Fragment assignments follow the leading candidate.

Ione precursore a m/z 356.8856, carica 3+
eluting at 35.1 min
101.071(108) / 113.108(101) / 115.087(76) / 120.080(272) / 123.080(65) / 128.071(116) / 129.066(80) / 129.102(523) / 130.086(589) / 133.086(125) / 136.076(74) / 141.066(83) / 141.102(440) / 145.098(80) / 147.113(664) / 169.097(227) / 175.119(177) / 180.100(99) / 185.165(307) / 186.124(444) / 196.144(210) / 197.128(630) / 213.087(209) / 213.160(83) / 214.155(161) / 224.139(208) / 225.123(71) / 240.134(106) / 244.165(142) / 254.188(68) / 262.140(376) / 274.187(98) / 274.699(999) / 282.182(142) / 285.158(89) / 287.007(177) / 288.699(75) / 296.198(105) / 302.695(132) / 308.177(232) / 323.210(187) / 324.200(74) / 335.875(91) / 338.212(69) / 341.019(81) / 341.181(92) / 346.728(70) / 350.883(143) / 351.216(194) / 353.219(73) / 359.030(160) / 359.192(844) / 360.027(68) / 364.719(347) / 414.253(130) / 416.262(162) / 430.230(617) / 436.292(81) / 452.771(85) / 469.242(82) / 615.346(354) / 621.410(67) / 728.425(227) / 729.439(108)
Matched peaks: 147.113: y1, 262.140: y2, 359.192: y3, 180.100: y3²⁺, 430.230: y4, 615.346: y5, 308.177: y5²⁺, 728.425: y6, 364.719: y6²⁺, 414.253: y7²⁺, 129.102: y1-H2O, 130.086: y1-NH3, 341.181: y3-H2O, 224.139: b2-H2O, 225.123: b2-NH3, 323.210: b3-H2O, 436.292: b4-H2O, 621.410: b5-H2O, 346.728: b6-H2O²⁺, 452.771: b8-H2O²⁺, 101.071: a1, 214.155: a2, 350.883: parent-H2O³⁺, 141.102: int(AP-CO), 169.097: int(AP), 185.165: int(LV-CO), 213.087: int(PD), 213.160: int(LV), 469.242: int(K[Carbamidomethyl]APD)
Sequence: QLVLK[Carbamidomethyl]APDK, probability 90%
Share of listed intensity explained: 57%
Protein match: Alpha-1-antichymotrypsin (SERPINA3, P01011)
Organism: Homo sapiens
Observed mass: 1067.635 Da
Order not shown by the fragments: Q1-L2

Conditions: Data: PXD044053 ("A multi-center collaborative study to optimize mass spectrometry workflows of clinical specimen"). The sample was taken from Homo sapiens. The protease used was trypsin. Fragmented using HCD.